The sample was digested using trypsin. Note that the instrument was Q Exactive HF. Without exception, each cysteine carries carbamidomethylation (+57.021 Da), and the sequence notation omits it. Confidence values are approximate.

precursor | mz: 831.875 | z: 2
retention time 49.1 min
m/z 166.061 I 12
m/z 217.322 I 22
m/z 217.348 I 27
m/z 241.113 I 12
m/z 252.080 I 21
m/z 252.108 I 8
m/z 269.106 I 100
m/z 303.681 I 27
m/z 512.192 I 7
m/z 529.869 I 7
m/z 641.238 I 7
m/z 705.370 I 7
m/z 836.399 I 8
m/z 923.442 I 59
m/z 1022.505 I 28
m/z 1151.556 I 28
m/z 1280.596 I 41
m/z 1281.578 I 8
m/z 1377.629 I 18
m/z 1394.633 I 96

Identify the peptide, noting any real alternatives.
MHNEEVSMLMATNR (confident, 99%)

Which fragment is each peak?
241.113 = a2, 252.108 = HN internal, 269.106 = b2, 512.192 = b4, 641.238 = b5, 705.370 = y6, 923.442 = y8, 1022.505 = y9, 1151.556 = y10, 1280.596 = y11, 1394.633 = y12

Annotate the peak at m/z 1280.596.
Ion: y11. m/z: 1280.596. Corresponds to the last 11 residues (EEVSMLMATNR), charge 1+.